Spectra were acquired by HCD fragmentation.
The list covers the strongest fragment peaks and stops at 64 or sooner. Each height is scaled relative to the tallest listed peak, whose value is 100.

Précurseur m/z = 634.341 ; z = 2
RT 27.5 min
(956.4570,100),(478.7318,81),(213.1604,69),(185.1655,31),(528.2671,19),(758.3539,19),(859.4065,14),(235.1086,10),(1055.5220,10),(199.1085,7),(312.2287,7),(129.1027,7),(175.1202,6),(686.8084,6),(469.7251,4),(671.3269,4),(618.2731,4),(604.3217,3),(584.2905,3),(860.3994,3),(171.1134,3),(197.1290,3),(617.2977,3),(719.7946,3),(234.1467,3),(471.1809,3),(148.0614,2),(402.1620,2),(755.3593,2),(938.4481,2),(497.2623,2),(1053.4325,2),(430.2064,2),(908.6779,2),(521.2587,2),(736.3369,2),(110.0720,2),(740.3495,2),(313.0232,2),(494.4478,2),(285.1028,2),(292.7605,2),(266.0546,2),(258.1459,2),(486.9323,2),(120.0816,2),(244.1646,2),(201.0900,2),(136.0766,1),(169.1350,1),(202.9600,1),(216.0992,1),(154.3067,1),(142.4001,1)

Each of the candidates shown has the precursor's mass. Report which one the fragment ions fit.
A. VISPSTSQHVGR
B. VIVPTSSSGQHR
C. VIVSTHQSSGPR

Selected: B, VIVPTSSSGQHR.

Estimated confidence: 0.99
Fragment matches:
* 110.07 = imm(H)
* 169.14 = internal VP-CO
* 171.11 = internal PT-CO
* 175.12 = y1
* 185.17 = a2
* 197.13 = internal VP
* 199.11 = internal PT
* 213.16 = b2
* 312.23 = b3
* 430.21 = y8++
* 469.73 = y9-H2O++
* 478.73 = y9++
* 497.26 = y4
* 528.27 = y10++
* 584.29 = y5
* 671.33 = y6
* 740.35 = y7-H2O
* 758.35 = y7
* 859.41 = y8
* 938.45 = y9-H2O
* 956.46 = y9
* 1055.52 = y10